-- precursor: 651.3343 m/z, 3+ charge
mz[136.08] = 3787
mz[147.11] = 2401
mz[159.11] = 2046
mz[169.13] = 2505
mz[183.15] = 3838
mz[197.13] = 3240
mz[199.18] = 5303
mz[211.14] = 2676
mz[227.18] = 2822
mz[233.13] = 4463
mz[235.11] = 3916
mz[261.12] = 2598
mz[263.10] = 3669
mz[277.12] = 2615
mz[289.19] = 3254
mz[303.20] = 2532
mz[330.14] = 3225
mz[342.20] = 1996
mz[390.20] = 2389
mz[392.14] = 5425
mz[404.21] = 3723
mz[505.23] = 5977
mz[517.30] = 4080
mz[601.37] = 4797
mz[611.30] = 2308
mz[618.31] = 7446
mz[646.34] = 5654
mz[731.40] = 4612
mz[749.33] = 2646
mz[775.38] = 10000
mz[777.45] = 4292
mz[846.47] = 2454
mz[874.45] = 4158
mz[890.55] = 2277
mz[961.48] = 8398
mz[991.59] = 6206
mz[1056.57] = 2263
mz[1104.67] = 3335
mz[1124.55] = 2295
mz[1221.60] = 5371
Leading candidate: ILDFEIPYSVEEIDAAK [99%]
Modified residues: none | Calculated monoisotopic mass: 1950.9826 Da | Precursor mass error: -0.8 ppm | Matched intensity: 73% | Bond coverage: 13 of 16 | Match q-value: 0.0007 | Observed mass: 1950.981 Da | Residues whose order the peaks leave open: F4-E5
Explained peaks:
| m/z | ion |
|---|---|
| 775.38 | y7 |
| 961.48 | y9 |
| 618.31 | b5 |
| 505.23 | int(LDFE) |
| 646.34 | y6 |
| 392.14 | int(DFE) |
| 1221.60 | y11 |
| 199.18 | a2 |
| 731.40 | b6 |
| 233.13 | int(PY-28) |
| 874.45 | y8 |
| 517.30 | y5 |
| 235.11 | int(DF-28) |
| 183.15 | int(IP-28) |
| 136.08 | Imm-Y |
| 404.21 | y4 |
| 263.10 | int(DF) |
| 289.19 | y3 |
| 227.18 | b2 |
| 211.14 | int(IP) |
| 277.12 | int(FE) |
| 261.12 | int(PY) |
| 147.11 | y1 |
| 390.20 | int(FEI) |
| 611.30 | y11^2 |
| 1124.55 | y10 |
| 342.20 | b3 |

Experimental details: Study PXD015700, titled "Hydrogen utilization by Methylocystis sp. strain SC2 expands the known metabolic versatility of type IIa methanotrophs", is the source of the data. Organism of origin: Methylocystis hydrogenophila. Sample conditions: strain: SC2; material: cells. Digestion protease: trypsin. The data come from Q Exactive.